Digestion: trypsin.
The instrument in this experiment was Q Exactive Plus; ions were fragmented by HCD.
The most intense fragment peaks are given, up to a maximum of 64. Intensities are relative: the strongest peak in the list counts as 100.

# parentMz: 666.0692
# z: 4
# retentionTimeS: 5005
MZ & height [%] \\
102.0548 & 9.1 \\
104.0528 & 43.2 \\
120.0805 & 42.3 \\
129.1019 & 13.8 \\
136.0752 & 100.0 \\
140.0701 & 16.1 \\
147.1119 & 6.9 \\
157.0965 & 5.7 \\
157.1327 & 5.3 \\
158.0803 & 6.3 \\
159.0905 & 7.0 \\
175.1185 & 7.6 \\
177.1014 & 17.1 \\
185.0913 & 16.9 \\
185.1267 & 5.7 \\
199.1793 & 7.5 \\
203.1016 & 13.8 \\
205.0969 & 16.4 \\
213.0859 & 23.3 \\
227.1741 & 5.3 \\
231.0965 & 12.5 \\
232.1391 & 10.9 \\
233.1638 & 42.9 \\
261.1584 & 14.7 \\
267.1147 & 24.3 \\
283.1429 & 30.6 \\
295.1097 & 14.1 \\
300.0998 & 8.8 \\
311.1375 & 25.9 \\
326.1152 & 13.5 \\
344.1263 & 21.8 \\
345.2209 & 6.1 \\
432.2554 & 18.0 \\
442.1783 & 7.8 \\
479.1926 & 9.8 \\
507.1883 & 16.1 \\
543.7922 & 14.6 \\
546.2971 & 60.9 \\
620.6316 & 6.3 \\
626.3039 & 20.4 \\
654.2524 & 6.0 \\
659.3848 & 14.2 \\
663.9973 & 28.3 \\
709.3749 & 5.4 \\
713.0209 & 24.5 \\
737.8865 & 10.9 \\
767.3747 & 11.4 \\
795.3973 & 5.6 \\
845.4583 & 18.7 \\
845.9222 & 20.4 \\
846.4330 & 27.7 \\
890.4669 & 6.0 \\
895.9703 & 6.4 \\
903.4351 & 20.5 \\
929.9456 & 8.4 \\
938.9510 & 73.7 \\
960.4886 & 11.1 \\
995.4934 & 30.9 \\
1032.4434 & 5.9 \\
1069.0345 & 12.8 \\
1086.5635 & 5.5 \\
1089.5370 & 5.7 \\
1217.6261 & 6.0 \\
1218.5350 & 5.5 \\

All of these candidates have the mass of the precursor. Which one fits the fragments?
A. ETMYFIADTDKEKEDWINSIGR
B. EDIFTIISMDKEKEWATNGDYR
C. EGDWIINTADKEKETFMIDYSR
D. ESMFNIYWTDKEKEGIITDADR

A; ETMYFIADTDKEKEDWINSIGR. Matches (b and y ions) = 22 for A, 1 for B, 1 for C and 1 for D.

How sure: 99%
Ions assigned: y1 175.1185 | y2 232.1391 | y3 345.2209 | y4 432.2554 | y5 546.2971 | y6 659.3848 | y7 845.4583 | y8 960.4886 | y9 1089.5370 | y10 1217.6261 | y12++ 737.8865 | y13++ 795.3973 | y14++ 845.9222 | y15++ 903.4351 | y16++ 938.9510 | y16+++ 626.3039 | y17++ 995.4934 | y17+++ 663.9973 | y18++ 1069.0345 | y18+++ 713.0209 | y19+++ 767.3747 | b2 231.0965 | y16-H2O++ 929.9456 | b2-H2O 213.0859 | b3-H2O 344.1263 | b4-H2O 507.1883 | b5-H2O 654.2524 | a1 102.0548 | a2 203.1016 | int. IA-CO 157.1327 | int. IA 185.1267 | int. FI-CO 233.1638 | int. FI 261.1584 | int. MY-CO 267.1147 | int. YF-CO 283.1429 | int. MY 295.1097 | int. YF 311.1375 | int. MYF 442.1783 | immonium M 104.0528 | immonium F 120.0805 | immonium Y 136.0752 | immonium W 159.0905